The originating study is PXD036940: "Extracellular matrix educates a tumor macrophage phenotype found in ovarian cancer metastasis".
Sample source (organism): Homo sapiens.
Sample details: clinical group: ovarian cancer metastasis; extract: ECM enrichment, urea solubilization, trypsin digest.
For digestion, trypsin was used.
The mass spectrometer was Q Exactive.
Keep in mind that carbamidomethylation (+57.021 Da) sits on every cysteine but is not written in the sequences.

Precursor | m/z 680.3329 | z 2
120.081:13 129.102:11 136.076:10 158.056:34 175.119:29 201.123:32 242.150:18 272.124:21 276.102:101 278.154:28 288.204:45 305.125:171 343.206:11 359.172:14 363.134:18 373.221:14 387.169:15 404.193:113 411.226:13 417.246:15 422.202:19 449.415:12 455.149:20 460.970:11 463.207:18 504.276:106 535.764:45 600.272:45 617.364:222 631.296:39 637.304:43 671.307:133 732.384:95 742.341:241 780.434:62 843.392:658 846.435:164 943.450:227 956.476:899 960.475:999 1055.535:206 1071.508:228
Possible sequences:
* (carb)-NFVLTAAHCAGR | favoured
Peak labels: 175.119 -> y(1) | 463.207 -> y(4) | 600.272 -> y(5) | 671.307 -> y(6) | 742.341 -> y(7) | 843.392 -> y(8) | 422.202 -> y(8) 2+ | 956.476 -> y(9) | 1055.535 -> y(10) | 158.056 -> b(1) | 305.125 -> b(2) | 404.193 -> b(3) | 387.169 -> b(3)-NH3 | 120.081 -> F immonium